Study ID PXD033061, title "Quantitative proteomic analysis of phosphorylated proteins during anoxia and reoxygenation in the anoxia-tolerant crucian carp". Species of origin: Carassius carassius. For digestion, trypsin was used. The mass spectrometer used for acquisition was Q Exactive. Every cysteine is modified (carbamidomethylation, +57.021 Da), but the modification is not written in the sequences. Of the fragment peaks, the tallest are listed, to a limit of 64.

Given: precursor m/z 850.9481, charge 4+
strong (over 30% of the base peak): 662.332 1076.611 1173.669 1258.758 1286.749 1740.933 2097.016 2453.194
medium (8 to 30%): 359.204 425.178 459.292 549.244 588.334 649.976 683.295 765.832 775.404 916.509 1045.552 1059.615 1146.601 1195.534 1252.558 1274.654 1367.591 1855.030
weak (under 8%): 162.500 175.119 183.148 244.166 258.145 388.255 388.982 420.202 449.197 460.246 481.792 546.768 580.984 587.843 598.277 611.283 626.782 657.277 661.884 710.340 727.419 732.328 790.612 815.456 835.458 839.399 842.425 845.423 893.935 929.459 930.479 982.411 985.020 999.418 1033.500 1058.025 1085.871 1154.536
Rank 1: RKPEPIQLNPIPDGNAIN(deam)GTGATETNLEALQK
Assignment confidence: 40%
Close rivals: none close
Interpreted peaks: {"388.26": "y3", "459.29": "y4", "588.33": "y5", "815.46": "y7", "916.51": "y8", "1045.55": "y9", "1146.60": "y10", "1274.65": "y12", "1058.03": "y21++", "481.79": "b8++", "1076.61": "b9", "1173.67": "b10", "1286.75": "b11", "835.46": "b15++", "1740.93": "b16", "580.98": "b16+++", "985.02": "b18++", "258.15": "y2-NH3", "2097.02": "y21-H2O", "1258.76": "a11"}